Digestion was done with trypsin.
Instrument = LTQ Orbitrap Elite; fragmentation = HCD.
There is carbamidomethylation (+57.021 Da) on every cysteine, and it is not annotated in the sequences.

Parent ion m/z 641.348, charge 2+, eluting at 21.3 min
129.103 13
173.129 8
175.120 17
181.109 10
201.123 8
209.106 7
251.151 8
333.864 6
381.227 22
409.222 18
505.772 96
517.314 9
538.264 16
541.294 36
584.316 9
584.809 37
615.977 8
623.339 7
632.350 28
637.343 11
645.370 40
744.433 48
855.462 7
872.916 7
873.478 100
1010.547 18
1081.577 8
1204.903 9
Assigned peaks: y1 +R (175.120); y4 +QTL (517.314); y5 +Q (645.370); y6 +V (744.433); y7 +Q(+0.98) (873.478); y8 +H (1010.547); y8²⁺ (505.772); y9 +A (1081.577); y9²⁺ (541.294); y10²⁺ +S (584.809); b2 +LS (201.123); b4 +AH (409.222); b5 +Q(+0.98) (538.264); y7-H2O (855.462); a2 (173.129); a4 (381.227); parent-H2O²⁺ (632.350)
Best hit: LSAHQ(+0.98)VQQTLR
P(correct): 0.99
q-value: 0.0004
Order taken from the database: Q8-L10